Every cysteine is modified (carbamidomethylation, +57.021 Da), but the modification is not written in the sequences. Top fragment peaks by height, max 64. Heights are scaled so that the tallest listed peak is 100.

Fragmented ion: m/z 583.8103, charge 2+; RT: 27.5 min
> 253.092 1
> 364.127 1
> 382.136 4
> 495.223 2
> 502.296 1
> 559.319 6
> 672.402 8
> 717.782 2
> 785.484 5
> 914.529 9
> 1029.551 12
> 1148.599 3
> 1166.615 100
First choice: HDEIIGVIDR [99%]
Formula: C50H83N15O17 | Precursor error: -2.6 ppm | Bonds covered: 6 of 9 | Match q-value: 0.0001 | From protein: TonB-dependent receptor protein (CCNA_00224, A0A0H3C698)
Peak assignments: 253.092 [b2] | 364.127 [b3-18] | 382.136 [b3] | 495.223 [b4] | 502.296 [y4] | 559.319 [y5] | 672.402 [y6] | 785.484 [y7] | 914.529 [y8] | 1029.551 [y9] | 1166.615 [precursor]

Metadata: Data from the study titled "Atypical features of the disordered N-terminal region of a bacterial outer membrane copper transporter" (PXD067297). This one is from Caulobacter vibrioides NA1000. Experimental condition: strain: NA1000; medium: PYE. Digestion of the proteins employed trypsin. The instrument used was timsTOF Pro.